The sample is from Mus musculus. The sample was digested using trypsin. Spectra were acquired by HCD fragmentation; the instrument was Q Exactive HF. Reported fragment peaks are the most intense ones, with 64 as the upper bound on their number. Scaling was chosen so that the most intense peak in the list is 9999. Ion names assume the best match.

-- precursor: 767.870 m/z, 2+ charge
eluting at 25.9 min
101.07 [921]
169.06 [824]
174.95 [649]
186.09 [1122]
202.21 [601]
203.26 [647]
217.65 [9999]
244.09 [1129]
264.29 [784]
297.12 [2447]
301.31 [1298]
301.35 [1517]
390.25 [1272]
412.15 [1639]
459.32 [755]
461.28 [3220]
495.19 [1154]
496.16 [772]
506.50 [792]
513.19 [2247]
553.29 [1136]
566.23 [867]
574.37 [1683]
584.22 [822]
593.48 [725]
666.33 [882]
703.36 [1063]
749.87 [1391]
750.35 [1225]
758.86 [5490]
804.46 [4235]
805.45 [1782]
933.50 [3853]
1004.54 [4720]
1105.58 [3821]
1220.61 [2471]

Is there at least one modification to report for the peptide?
No, none to report.

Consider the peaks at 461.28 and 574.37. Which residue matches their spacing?
Subtraction gives 113.09, which matches the residue mass of leucine or isoleucine (L/I) (113.08).

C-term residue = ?
Lysine (K).

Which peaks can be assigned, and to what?
390.25: y3+; 461.28: y4+; 574.37: y5+; 804.46: y7+; 933.50: y8+; 1004.54: y9+; 1105.58: y10+; 553.29: y10++; 1220.61: y11+; 666.33: y12-NH3++; 169.06: b2-H2O+; 297.12: b3-H2O+; 412.15: b4-H2O+; 513.19: b5-H2O+; 584.22: b6-H2O+; 758.86: prec-H2O++; 186.09: GQ internal; 244.09: QD internal; 101.07: Q immonium

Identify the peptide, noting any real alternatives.
EGQDTAETEIASRK (99%)

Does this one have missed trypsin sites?
1 missed: after R13.

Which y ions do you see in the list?
y3, y4, y5, y7, y8, y9, y10 and y11.